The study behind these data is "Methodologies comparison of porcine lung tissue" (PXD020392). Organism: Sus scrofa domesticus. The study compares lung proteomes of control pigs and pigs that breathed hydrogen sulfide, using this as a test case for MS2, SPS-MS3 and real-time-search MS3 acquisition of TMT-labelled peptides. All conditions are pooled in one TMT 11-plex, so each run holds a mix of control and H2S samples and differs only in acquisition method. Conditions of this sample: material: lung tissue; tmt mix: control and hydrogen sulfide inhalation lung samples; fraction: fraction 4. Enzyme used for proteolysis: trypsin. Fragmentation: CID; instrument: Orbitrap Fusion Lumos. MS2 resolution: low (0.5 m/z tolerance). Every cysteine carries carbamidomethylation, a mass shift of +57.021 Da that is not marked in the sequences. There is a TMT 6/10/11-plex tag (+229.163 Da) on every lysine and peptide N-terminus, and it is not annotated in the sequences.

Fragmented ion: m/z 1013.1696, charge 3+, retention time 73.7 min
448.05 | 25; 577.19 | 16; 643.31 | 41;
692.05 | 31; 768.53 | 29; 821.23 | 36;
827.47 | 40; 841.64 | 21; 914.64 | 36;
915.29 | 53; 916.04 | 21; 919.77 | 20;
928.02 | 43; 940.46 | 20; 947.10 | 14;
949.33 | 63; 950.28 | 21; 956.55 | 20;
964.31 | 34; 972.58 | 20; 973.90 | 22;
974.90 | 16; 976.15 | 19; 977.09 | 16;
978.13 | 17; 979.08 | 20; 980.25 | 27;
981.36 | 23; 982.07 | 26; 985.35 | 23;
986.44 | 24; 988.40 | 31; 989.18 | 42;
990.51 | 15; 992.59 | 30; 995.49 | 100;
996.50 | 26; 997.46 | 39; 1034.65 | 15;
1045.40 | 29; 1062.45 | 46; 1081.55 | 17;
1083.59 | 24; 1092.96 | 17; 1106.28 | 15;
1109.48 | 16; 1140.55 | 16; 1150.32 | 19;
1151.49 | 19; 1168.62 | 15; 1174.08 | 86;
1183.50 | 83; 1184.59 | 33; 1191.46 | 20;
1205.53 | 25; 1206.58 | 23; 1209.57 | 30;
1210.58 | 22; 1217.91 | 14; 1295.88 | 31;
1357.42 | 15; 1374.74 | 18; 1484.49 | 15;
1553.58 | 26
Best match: ALTQPSPASTPSSVQFFLQEDEGTDR
Assignment confidence: very high, 99%
Formula: C129[13C]4H206N33[15N]O47 | Precursor error: -0.3 ppm | Backbone bonds with an ion: 14 of 25 | Neutral mass: 3036.487 Da | Order not shown by the fragments: A1-Q4, P5-S6, P7-A8, S9-T10, P11-V14, G23-T24, D25-R26
Peaks accounted for:
448.05  y4
577.19  y5
643.31  b4
692.05  y6
768.53  b14-H2O++
821.23  y7
827.47  b6
841.64  b15++
915.29  b16++
928.02  y16++
949.33  y8
950.28  y8 M+1
988.40  b17++
995.49  b8
996.50  b8 M+1
1045.40  y9-NH3 or b18++
1062.45  y9
1106.28  y20++
1109.48  b19++
1140.55  y21-H2O++
1174.08  b20++
1183.50  b10
1184.59  b10 M+1
1191.46  y10-H2O
1209.57  y10
1210.58  y10 M+1
1295.88  b22++
1374.74  b24++
1484.49  y12
1553.58  b14